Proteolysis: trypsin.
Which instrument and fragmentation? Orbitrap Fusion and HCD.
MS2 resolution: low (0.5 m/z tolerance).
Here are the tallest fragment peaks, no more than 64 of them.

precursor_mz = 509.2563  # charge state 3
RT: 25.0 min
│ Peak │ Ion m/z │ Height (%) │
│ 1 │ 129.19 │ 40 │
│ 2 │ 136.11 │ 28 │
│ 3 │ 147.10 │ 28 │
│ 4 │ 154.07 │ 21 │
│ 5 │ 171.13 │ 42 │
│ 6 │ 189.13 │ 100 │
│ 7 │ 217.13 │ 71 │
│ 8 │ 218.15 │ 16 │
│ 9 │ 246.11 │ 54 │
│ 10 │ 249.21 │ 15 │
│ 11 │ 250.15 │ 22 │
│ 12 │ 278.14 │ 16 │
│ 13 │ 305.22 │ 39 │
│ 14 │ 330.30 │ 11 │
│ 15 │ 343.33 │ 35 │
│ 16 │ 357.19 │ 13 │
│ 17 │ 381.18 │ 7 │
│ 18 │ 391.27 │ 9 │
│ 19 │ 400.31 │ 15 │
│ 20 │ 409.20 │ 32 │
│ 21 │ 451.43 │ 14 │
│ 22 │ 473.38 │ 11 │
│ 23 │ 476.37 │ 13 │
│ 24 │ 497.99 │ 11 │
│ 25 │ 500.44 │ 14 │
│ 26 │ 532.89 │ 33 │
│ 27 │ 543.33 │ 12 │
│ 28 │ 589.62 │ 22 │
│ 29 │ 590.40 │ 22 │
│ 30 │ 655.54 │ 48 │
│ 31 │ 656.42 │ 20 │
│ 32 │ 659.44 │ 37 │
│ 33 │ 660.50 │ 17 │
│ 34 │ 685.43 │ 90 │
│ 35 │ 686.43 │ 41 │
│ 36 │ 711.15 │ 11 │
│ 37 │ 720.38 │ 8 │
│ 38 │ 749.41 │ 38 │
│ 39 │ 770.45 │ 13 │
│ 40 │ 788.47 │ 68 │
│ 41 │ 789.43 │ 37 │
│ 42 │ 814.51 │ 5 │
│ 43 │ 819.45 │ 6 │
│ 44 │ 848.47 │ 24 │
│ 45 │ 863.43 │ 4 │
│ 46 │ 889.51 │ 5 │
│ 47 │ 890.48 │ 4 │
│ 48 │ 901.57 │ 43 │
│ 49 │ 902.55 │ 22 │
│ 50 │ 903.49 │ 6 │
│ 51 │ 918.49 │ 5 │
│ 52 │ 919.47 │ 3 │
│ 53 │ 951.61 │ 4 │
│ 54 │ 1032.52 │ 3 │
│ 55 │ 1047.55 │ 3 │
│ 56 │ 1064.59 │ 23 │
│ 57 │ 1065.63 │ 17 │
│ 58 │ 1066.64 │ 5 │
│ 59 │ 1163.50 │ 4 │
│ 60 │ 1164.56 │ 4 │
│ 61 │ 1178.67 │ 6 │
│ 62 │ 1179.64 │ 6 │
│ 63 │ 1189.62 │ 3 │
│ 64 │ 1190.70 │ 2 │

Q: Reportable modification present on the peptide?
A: No, none to report.

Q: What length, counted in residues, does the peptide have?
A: 13 residues.

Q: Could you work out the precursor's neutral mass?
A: 1524.747 Da, calculated as (m/z − 1.00728) × 3.

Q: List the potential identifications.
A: SEMNYIEGEKVVK - very strong

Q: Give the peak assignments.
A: y1 (147.10), y2 (246.11), y4 (473.38), y6 (659.44), y6(2+) (330.30), y7 (788.47), y8 (901.57), y8(2+) (451.43), y9 (1064.59), y9(2+) (532.89), y10 (1178.67), y11(2+) (655.54), b2 (217.13), y1-H2O (129.19), y7-H2O (770.45), y9-NH3 (1047.55), b10-H2O (1163.50), b10-NH3 (1164.56), a2 (189.13), imm Y (136.11), y6 13C (660.50), y7 13C (789.43), y8 13C (902.55), y9 13C (1065.63), y10 13C (1179.64)

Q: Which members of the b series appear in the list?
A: b2.

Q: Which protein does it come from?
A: Sorbin and SH3 domain-containing protein 1 (Sorbs1, Q62417), residues 270 to 282.